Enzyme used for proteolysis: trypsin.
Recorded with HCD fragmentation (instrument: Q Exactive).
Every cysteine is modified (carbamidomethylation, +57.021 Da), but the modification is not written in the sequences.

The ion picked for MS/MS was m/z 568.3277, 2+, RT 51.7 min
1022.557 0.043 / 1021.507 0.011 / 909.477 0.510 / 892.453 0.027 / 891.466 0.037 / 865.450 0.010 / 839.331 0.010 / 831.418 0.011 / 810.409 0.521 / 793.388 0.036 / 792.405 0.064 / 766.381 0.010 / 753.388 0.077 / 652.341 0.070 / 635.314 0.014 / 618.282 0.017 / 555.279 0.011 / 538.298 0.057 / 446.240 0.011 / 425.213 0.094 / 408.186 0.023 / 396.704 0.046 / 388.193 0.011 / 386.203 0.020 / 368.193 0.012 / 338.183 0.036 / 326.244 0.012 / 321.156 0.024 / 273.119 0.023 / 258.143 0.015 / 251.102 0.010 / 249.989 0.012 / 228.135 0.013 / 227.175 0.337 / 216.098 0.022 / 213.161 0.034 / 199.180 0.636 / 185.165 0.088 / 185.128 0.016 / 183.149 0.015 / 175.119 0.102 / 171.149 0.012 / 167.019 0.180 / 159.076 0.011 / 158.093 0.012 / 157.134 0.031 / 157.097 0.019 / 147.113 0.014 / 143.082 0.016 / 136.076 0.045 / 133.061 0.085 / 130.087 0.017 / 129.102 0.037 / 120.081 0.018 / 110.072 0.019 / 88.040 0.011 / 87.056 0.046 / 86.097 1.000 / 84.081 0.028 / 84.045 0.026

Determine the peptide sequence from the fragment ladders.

Taking the precursor at m/z 568.3277 with its charge of 2+, we get a neutral mass of 1134.641 Da.

y ions, from the C-terminus, starting at water plus a proton (19.018):
y1 175.119: +156.101 = R
y2 338.183: +163.064 = Y
y3 425.213: +87.030 = S
y4 538.298: +113.085 = L/I
y5 652.341: +114.043 = N
y6 753.388: +101.047 = T
y7 810.409: +57.021 = G
y8 909.477: +99.068 = V
y9 1022.557: +113.080 = L/I
From the final y ion to the full peptide (MH+): 113.09 = L/I

b ions: N-terminus first, starting mass one proton (1.007):
b2 227.175: +226.168 = maybe L/I + L/I
b3 326.244: +99.069 = V

Result: LLVGTNLSYR, 1134.640 Da (calculated). Note that the steps do not separate L from I.

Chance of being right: 99%
Annotation: 86.10 is immonium L/I; 199.18 is a2; 810.41 is y7; 909.48 is y8; 227.18 is b2; 175.12 is y1; 425.21 is y3; 185.17 is internal-LV-CO; 753.39 is y6; 652.34 is y5; 792.41 is y7-H2O; 538.30 is y4; 87.06 is immonium N; 396.70 is y7-H2O 2+; 136.08 is immonium Y; 1022.56 is y9; 129.10 is internal-VG-CO; 891.47 is y8-H2O; 338.18 is y2; 793.39 is y7-NH3; 213.16 is internal-LV; 892.45 is y8-NH3; 321.16 is y2-NH3; 408.19 is y3-NH3; 273.12 is internal-GTN; 216.10 is internal-TN; 386.20 is internal-GTNL; 157.10 is internal-VG; 258.14 is internal-VGT; 635.31 is y5-NH3; 228.14 is internal-NL; 368.19 is y6-H2O 2+; 158.09 is y1-NH3; 326.24 is b3; 446.24 is y8-H2O 2+; 159.08 is internal-GT; 251.10 is internal-SY